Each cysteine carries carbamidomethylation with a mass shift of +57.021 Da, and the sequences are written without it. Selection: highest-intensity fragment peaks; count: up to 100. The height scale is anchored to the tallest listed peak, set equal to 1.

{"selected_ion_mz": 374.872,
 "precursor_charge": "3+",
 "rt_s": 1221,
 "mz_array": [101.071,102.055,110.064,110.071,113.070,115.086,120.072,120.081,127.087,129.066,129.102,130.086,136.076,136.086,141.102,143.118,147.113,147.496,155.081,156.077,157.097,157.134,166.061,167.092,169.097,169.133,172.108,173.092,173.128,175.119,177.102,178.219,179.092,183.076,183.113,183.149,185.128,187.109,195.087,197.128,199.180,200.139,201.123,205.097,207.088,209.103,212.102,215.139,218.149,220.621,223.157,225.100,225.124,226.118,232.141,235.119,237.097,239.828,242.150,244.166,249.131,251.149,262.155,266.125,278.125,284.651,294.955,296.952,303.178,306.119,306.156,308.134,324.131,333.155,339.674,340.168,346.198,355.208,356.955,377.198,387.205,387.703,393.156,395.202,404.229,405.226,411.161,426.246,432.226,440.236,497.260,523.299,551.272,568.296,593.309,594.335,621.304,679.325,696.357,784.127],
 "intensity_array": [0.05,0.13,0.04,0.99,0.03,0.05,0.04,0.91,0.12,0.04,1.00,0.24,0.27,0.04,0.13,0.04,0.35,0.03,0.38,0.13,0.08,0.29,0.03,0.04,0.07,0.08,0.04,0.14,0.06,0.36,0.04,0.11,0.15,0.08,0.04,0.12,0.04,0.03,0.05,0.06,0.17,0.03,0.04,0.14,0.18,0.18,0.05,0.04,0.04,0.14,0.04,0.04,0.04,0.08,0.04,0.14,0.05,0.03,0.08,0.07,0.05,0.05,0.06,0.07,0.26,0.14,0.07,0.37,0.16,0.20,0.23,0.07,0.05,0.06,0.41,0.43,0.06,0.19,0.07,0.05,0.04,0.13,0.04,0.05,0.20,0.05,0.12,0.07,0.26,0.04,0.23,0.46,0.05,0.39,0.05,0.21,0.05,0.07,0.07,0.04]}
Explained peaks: 175.119 y1, 232.141 y2, 303.178 y3, 440.236 y4, 220.621 y4++, 497.260 y5, 249.131 y5++, 568.296 y6, 284.651 y6++, 696.357 y7, 405.226 y8++, 551.272 y6-NH3, 679.325 y7-NH3, 340.168 y7-NH3++, 183.076 b2-H2O, 102.055 a1, 173.092 a2, 266.125 internal-AGH, 101.071 imm(Q), 110.071 imm(H)
Top candidate: EALLQAGHAGR [firm, 99%]
Peptide ends: one end was not made by the enzyme

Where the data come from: Fragment spectra were generated by HCD and measured on Orbitrap Fusion ETD. Source: synthetic peptides.